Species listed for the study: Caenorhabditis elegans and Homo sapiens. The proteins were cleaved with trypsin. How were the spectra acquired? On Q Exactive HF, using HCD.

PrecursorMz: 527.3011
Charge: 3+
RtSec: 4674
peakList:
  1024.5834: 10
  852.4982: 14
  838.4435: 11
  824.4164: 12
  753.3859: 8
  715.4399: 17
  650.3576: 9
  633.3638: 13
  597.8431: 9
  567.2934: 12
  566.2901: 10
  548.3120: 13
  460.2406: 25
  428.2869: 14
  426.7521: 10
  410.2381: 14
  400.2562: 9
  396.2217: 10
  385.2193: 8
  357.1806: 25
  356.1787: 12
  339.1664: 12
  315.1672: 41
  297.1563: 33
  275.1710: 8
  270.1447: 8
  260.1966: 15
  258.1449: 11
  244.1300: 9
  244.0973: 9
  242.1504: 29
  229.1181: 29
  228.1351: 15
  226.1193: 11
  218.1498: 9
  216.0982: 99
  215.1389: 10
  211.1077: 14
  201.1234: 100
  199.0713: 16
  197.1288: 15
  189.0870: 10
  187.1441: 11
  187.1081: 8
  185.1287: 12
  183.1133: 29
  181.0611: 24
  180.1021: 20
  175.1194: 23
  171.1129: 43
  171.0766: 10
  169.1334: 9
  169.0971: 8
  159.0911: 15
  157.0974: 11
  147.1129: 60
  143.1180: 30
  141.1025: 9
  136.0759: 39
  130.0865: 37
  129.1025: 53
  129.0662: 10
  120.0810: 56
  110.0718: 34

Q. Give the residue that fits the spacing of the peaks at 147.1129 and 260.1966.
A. A difference of 113.0837 is observed; it matches leucine or isoleucine (L/I), residue mass 113.0841.

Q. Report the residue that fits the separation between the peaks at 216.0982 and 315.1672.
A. The distance between the peaks is 99.0690, which fits the residue mass of valine (V), 99.0684.

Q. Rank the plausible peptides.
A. SQVAVAATHSLSPALK [firm, 99%]

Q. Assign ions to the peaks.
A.
| m/z | ion |
|---|---|
| 110.0718 | imm H |
| 129.1025 | y1-H2O |
| 130.0865 | y1-NH3 |
| 147.1129 | y1 |
| 199.0713 | b2-NH3 |
| 216.0982 | b2 |
| 226.1193 | internal-AAT-H2O |
| 242.1504 | internal-AVA |
| 244.1300 | internal-AAT |
| 260.1966 | y2 |
| 297.1563 | b3-H2O |
| 315.1672 | b3 |
| 426.7521 | y8²⁺ |
| 428.2869 | y4 |
| 548.3120 | y11²⁺ |
| 597.8431 | y12²⁺ |
| 633.3638 | y13²⁺ |
| 715.4399 | y7 |
| 852.4982 | y8 |
| 1024.5834 | y10 |

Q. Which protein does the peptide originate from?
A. Probable voltage-dependent anion-selective channel (vdac-1, Q21752, Caenorhabditis elegans), residues 241 to 256.

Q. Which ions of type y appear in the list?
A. y1, y2, y4, y7, y8, y10, y11, y12 and y13.

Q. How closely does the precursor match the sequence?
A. Computed m/z 527.2983, giving +5.4 ppm error.

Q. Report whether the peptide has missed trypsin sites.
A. None.